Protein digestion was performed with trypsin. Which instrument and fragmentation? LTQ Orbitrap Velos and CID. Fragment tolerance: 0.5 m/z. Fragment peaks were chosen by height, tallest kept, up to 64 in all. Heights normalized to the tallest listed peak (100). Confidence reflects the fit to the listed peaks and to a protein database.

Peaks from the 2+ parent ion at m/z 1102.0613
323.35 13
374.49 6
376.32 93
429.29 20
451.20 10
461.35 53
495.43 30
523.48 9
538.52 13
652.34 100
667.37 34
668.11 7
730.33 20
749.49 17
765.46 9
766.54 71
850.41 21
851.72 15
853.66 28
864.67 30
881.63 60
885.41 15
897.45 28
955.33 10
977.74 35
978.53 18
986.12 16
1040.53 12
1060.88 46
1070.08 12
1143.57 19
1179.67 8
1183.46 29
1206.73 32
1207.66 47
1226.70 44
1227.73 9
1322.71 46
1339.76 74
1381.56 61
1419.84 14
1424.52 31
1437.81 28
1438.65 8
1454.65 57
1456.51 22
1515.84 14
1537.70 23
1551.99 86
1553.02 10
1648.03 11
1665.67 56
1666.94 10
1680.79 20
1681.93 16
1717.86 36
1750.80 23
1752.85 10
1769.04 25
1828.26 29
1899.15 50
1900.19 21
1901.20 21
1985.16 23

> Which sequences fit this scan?
[iTRAQ8plex]-AFEPDLTEDDVESK[iTRAQ8plex]
Conf.: high
Close rivals: nothing close

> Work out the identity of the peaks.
{"652.34": "b3", "376.32": "b1", "1551.99": "y11", "1339.76": "y9", "766.54": "y4", "881.63": "y5", "1454.65": "y10", "1665.67": "b12", "1207.66": "b8", "1322.71": "b9", "1226.70": "y8", "977.74": "b6", "667.37": "y3", "864.67": "b5 or y5-17", "495.43": "a2", "1437.81": "b10", "1680.79": "y12", "749.49": "b4", "1681.93": "y12 iso1", "1419.84": "b10-18", "538.52": "y2", "1648.03": "b12-18", "1553.02": "y11 iso1", "451.20": "y1", "1752.85": "b13", "523.48": "b2", "1227.73": "y8 iso1", "1179.67": "a8", "1438.65": "b10 iso1"}

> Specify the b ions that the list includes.
b1, b2, b3, b4, b6, b8, b9, b10, b12 and b13.